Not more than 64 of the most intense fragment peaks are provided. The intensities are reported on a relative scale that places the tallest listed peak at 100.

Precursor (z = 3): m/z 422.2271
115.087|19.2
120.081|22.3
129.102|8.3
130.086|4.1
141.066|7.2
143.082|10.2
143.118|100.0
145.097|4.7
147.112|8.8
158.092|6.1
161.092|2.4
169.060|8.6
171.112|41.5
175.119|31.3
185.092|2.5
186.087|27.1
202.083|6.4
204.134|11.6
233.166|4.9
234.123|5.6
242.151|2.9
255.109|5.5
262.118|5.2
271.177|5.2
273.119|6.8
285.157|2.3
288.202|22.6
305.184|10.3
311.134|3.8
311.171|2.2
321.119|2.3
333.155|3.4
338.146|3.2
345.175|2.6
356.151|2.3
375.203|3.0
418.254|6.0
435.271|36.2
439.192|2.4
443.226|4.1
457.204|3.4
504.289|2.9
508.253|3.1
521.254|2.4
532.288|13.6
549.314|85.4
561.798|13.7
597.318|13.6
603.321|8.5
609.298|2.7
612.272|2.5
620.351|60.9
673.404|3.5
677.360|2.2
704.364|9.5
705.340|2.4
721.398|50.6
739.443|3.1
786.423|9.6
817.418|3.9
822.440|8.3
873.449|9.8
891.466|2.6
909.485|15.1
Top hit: AVANSTTANFIR (0.99)
Molecular formula: C54H89N17O18; Error: +1.8 ppm; Observed mass: 1263.659 Da
Fragment annotation:
120.08 immonium F
143.12 a2
158.09 y1-NH3
171.11 b2
175.12 y1
186.09 internal-AN
202.08 internal-NS
234.12 internal-NF-CO
242.15 b3
255.11 internal-ANS-H2O
262.12 internal-NF
271.18 y2-NH3
273.12 internal-ANS
285.16 internal-VAN
288.20 y2
333.16 internal-ANF
375.20 internal-NFI
435.27 y3
443.23 b5
532.29 y4-NH3
549.31 y4
597.32 y11++
603.32 y5-NH3
620.35 y5
704.36 y6-NH3
721.40 y6
822.44 y7
891.47 y8-H2O
909.49 y8

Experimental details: Material from Sordaria macrospora was analysed. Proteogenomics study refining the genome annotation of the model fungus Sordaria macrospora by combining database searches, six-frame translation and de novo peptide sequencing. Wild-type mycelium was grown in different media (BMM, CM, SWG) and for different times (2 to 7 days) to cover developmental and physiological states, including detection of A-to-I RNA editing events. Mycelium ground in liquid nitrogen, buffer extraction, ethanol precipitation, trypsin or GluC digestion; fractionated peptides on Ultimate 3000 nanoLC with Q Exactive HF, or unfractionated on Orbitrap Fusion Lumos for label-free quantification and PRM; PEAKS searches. Recorded for this sample: strain: R19027 (wild type); genotype: wild type; genome: PRJNA391581; material: mycelium; time: 7 days; medium: BMM liquid medium; method: trypsin digestion, pH 8. The peptides result from digestion with trypsin.